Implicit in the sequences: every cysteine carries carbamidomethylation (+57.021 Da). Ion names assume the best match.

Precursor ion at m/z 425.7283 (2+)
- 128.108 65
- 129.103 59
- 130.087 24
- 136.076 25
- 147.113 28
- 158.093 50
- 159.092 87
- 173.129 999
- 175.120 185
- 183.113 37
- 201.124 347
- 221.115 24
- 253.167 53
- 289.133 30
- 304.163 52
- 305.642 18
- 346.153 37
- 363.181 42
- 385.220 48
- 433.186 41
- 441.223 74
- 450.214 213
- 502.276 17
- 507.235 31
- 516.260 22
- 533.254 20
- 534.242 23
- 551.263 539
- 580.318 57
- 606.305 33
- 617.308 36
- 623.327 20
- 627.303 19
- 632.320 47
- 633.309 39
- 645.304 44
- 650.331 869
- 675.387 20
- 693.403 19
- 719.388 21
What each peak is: [(175.120, "y1"), (363.181, "y3"), (450.214, "y4"), (551.263, "y5"), (650.331, "y6"), (201.124, "b2"), (158.093, "y1-NH3"), (289.133, "y2-NH3"), (346.153, "y3-NH3"), (433.186, "y4-NH3"), (533.254, "y5-H2O"), (632.320, "y6-H2O"), (633.309, "y6-NH3"), (183.113, "b2-H2O"), (173.129, "a2")]
Proposed sequence: SIVTSGMR (0.99)
PTMs: none; Precursor error: +4.9 ppm; Cleavages seen: 5 of 7; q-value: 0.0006; Termini: one end was not made by the enzyme

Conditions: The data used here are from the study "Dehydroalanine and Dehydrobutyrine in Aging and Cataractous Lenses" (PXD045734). The sample was taken from Homo sapiens. Experimental condition: material: lens fiber cells; extract: urea-insoluble fraction; lens region: inner nucleus. The proteins had been digested by trypsin. Fragment spectra were generated by HCD and measured on Q Exactive.